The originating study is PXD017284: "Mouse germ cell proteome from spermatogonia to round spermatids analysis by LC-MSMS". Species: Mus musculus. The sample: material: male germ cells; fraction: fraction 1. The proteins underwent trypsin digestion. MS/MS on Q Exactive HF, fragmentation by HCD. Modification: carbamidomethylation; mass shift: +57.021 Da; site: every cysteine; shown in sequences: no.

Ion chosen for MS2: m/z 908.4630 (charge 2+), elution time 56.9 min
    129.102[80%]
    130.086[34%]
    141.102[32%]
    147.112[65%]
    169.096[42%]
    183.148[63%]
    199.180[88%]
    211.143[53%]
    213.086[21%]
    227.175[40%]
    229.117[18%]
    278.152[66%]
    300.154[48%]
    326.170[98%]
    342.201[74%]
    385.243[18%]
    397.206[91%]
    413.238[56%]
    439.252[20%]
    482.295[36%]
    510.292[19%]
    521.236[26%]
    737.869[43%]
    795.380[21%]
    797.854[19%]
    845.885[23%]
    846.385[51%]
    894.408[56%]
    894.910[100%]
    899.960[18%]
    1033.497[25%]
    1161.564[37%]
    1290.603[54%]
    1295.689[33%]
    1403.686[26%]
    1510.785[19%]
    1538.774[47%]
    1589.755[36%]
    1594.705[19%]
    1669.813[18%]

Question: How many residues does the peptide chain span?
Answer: The peptide is 15 residues long.

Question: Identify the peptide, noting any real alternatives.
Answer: {"LLDALEQNRLENEMK": 0.99}

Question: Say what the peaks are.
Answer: {"147.11": "y(1)", "278.15": "y(2)", "521.24": "y(4)", "1033.50": "y(8)", "1161.56": "y(9)", "1290.60": "y(10)", "1403.69": "y(11)", "737.87": "y(12)^2", "1589.76": "y(13)", "795.38": "y(13)^2", "227.18": "b(2)", "342.20": "b(3)", "413.24": "b(4)", "1295.69": "b(11)", "1538.77": "b(13)", "1669.81": "b(14)", "129.10": "y(1)-18", "130.09": "y(1)-17", "199.18": "a(2)", "385.24": "a(4)", "1510.79": "a(13)", "229.12": "internal LD", "300.15": "internal LDA"}

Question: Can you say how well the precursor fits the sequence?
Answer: The calculated m/z comes out at 908.4671, for an error of -4.5 ppm.

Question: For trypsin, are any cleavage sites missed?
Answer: 1 in total, after R9.

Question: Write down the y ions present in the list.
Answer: y1, y2, y4, y8, y9, y10, y11, y12 and y13.